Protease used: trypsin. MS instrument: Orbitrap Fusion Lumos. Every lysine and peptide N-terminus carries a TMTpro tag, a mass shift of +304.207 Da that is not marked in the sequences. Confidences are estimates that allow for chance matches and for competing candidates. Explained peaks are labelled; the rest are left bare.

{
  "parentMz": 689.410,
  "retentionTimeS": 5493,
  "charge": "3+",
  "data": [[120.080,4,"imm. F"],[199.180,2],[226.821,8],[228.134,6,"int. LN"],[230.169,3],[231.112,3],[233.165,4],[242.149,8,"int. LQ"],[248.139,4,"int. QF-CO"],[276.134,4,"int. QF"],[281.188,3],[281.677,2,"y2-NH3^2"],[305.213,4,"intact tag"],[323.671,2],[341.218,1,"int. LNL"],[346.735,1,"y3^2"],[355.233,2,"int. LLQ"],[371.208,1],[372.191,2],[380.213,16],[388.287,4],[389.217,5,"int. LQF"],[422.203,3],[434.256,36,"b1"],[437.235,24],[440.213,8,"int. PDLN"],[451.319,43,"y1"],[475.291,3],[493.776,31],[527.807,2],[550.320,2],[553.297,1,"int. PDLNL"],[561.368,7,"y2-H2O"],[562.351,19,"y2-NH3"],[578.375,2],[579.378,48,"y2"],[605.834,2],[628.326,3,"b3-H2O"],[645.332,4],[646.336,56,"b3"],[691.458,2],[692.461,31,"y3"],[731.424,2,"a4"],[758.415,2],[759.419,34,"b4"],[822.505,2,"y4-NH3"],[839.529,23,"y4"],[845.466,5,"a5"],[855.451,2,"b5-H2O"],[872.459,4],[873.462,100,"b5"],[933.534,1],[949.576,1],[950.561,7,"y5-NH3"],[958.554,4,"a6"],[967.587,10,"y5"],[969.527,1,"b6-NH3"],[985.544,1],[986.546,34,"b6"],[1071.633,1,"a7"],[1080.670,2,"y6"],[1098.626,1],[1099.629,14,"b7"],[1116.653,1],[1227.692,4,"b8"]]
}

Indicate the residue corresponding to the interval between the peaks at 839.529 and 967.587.
The interval measures 128.058 and matches glutamine (Q), residue mass 128.059.

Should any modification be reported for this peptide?
The answer is no.

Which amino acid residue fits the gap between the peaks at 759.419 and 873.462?
Gap of 114.043 observed, consistent with residue mass 114.043 for asparagine (N).

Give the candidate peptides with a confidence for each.
EPDLNLLQFLQK
Chance of being right: 0.99
Could also be: none close

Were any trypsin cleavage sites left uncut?
No, none.

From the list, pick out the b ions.
b1, b3, b4, b5, b6, b7 and b8.

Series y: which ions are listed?
y1, y2, y3, y4, y5 and y6.